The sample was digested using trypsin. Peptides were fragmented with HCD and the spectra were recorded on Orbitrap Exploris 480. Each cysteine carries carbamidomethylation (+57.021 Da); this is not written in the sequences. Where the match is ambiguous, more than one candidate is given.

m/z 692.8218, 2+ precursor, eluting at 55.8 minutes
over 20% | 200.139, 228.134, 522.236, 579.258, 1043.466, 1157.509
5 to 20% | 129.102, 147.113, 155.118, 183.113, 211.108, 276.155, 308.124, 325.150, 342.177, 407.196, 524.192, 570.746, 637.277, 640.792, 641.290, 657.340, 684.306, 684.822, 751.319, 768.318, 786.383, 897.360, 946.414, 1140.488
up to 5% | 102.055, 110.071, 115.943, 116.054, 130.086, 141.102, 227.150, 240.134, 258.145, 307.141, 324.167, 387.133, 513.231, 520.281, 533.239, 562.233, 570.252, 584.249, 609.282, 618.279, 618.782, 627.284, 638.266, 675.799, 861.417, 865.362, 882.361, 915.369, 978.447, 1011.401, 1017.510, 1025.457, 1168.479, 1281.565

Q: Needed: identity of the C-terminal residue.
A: Lysine (K).

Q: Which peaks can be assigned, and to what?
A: [(147.113, "y1 +K"), (276.155, "y2 +E"), (407.196, "y3 +M"), (520.281, "y4 +I"), (657.340, "y5 +H"), (786.383, "y6 +E"), (946.414, "y7 +C"), (1043.466, "y8 +P"), (522.236, "y8++"), (1157.509, "y9 +N"), (579.258, "y9++"), (228.134, "b2 +NL"), (342.177, "b3 +N"), (865.362, "b7"), (978.447, "b8 +I"), (129.102, "y1-H2O"), (130.086, "y1-NH3"), (258.145, "y2-H2O"), (1025.457, "y8-H2O"), (513.231, "y8-H2O++"), (1140.488, "y9-NH3"), (570.252, "y9-H2O++"), (570.746, "y9-NH3++"), (627.284, "y10-NH3++"), (211.108, "b2-NH3"), (324.167, "b3-H2O"), (325.150, "b3-NH3"), (200.139, "a2"), (684.306, "precursor-NH3++"), (387.133, "internal PCE"), (524.192, "internal PCEH"), (637.277, "internal PCEHI"), (768.318, "internal PCEHIM"), (102.055, "imm E"), (110.071, "imm H")]

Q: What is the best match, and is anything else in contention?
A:
1. NLNPCEHIMEK, probability 99%